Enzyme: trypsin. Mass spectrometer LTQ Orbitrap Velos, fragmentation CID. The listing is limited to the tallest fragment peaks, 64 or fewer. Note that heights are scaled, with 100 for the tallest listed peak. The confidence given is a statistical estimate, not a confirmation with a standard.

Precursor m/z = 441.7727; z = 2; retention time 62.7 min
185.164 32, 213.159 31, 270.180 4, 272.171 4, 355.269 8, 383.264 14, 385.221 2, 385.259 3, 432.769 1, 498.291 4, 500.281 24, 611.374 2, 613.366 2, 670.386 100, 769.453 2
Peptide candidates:
- IVGIDLPR | confident
Chemical formula: C40H71N11O11; Calculated monoisotopic mass: 881.5335 Da; Precursor error: -2.9 ppm; Share of listed intensity explained: 99%; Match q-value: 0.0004
Interpreted peaks: 185.164 is a(2) | 213.159 is b(2) | 270.180 is b(3) | 272.171 is y(2) | 355.269 is a(4) | 383.264 is b(4) | 385.259 is y(3) | 432.769 is precursor-18^2 | 498.291 is b(5) | 500.281 is y(4) | 611.374 is b(6) | 613.366 is y(5) | 670.386 is y(6) | 769.453 is y(7)